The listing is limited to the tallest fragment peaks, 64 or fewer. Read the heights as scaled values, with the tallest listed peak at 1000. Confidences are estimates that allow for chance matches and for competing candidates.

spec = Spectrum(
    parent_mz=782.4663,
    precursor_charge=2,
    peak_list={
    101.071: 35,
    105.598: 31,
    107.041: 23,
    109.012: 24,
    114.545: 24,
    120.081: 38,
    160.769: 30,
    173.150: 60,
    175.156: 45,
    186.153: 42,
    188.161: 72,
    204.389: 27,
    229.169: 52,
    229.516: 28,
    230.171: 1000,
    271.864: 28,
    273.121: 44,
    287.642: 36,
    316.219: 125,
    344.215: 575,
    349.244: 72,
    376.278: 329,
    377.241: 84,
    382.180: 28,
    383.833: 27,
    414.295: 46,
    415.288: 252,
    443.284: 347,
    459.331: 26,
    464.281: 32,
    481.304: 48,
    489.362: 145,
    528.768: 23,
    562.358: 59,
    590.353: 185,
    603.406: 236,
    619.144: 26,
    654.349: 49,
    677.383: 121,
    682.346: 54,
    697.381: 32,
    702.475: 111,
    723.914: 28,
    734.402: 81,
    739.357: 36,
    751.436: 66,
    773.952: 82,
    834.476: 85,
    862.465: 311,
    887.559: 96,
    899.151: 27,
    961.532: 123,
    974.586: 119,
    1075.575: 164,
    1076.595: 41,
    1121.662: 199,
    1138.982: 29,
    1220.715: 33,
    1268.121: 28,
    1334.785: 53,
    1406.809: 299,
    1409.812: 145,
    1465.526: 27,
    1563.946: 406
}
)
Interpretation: [+229.1629]-NVFSGQVNIK[+229.1629], probability 0.99
Calculated monoisotopic mass: 1562.9186 Da
Precursor error: -0.4 ppm
Explained intensity: 68%
Protein match: Anillin (Anln, Q8K298)
Position in protein: 703-712
Taxon: Mus musculus
Measured neutral mass: 1562.918 Da
Residues whose order the peaks leave open: none
Ion assignments:
101.071 immonium Q
120.081 immonium F
230.171 cleaved tag
273.121 SGQ internal
316.219 a1
344.215 b1
376.278 y1
415.288 a2
443.284 b2
489.362 y2
562.358 a3
590.353 b3
603.406 y3
677.383 b4
702.475 y4
734.402 b5
773.952 precursor-NH3 2+
834.476 a6
862.465 b6
887.559 y6
961.532 b7
974.586 y7
1075.575 b8
1121.662 y8
1220.715 y9

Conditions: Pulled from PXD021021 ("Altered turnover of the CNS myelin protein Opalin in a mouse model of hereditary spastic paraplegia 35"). The sample analysed here came from Mus musculus. Sample details: material: brain myelin; mixed conditions: wild type and FA2H knockout at 6, 13 and 17 months. The proteins underwent trypsin digestion. Source instrument: LTQ Orbitrap Velos. Multiply charged fragments may be listed at their singly charged m/z, since the data were charge-deconvoluted.